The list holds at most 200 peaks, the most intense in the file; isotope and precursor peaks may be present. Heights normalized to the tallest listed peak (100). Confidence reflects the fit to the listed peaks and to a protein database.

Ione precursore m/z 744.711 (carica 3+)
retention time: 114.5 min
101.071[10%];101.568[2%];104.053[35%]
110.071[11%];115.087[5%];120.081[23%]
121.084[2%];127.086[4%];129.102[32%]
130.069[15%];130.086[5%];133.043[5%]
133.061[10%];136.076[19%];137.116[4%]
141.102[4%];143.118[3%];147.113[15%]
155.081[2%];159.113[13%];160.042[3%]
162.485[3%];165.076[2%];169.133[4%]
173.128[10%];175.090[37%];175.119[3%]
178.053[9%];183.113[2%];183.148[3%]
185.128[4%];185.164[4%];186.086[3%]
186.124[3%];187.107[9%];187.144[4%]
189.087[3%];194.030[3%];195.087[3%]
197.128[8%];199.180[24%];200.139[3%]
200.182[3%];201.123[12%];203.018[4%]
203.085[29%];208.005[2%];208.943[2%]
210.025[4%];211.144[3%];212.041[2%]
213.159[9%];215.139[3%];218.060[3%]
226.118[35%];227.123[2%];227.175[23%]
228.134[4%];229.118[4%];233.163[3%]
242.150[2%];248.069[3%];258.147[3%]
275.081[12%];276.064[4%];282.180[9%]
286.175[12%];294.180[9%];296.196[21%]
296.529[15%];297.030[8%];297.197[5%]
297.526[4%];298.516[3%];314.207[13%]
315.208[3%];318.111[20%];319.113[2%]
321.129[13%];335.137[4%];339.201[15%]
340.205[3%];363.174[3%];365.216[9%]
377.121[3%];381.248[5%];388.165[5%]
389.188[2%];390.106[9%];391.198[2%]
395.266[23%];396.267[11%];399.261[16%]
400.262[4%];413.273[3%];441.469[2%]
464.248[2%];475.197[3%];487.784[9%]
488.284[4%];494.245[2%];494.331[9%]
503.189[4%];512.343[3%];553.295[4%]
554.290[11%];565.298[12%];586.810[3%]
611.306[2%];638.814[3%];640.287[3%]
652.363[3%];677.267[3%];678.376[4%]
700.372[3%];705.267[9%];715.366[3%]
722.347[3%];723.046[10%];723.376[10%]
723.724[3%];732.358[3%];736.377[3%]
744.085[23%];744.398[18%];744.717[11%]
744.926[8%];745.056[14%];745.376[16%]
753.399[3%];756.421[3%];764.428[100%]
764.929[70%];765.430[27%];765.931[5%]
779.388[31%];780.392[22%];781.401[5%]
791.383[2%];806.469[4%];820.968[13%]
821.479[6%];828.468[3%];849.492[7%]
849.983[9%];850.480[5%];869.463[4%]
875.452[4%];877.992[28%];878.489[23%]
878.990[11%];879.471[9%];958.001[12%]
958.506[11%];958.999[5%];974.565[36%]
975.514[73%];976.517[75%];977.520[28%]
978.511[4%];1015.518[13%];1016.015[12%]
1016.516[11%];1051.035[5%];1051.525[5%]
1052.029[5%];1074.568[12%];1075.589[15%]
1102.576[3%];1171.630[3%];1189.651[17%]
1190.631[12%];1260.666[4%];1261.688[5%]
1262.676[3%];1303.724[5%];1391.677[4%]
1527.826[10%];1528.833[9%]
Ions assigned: Imm-Q at 101.071, Imm-M at 104.053, Imm-F at 120.081, Imm-F 13C at 121.084, y1-H2O at 129.102, y1-NH3 at 130.086, Imm-C(cam) at 133.043, y1 at 147.113, a2 at 175.090, y3^2 at 183.113, b2 at 203.085, internal GGL at 228.134, internal C[+57.0215]GG at 275.081, y2 at 294.180, b3 at 318.111, b3 13C at 319.113, internal LPQ at 339.201, internal LPQ 13C at 340.205, y3 at 365.216, internal C[+57.0215]GGL at 388.165, internal DC[+57.0215]GG at 390.106, y9^2 at 487.784, y9^2 13C at 488.284, internal PQISQ at 554.290, y5 at 565.298, y11-NH3^2 at 586.810, a7 at 677.267, y6 at 678.376, b7 at 705.267, y14^2 at 764.428, y14^2 13C at 764.929, y14^2 13C2 at 765.430, y14^2 13C3 at 765.931, y7 at 806.469, y15^2 at 820.968, y16^2 at 849.492, y17^2 at 877.992, y17^2 13C at 878.489, y17^2 13C2 at 878.990, y18^2 at 958.001, y18^2 13C at 958.506, y9 at 974.565, y19^2 at 1015.518, y19^2 13C at 1016.015, y19^2 13C2 at 1016.516, y20^2 at 1051.035, y11-H2O at 1171.630, y11 at 1189.651, y14 at 1527.826, y14 13C at 1528.833
Peptide call: MADC[+57.0215]GGLPQISQPAKLAEAFK (confidence 99%)
Molecular formula: C97H158N26O30S2; Bonds covered: 15 of 20; From protein: Protein NDRG1 (NDRG1, Q92597); Measured neutral mass: 2231.111 Da; Residues whose order the peaks leave open: P8-I10, S11-Q12, P13-A14, A17-E18

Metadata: The sample was sourced from Homo sapiens. UPS1 standard protein mixture spiked at 100, 300 or 600 fmol; shotgun LC-MS/MS on a Q Exactive. The sample: material: UPS1 protein standard spike-in; dose: 600 fmol UPS1; method: Q Exactive shotgun LC-MS/MS. The peptides result from digestion with trypsin. Note that fragmentation was by HCD.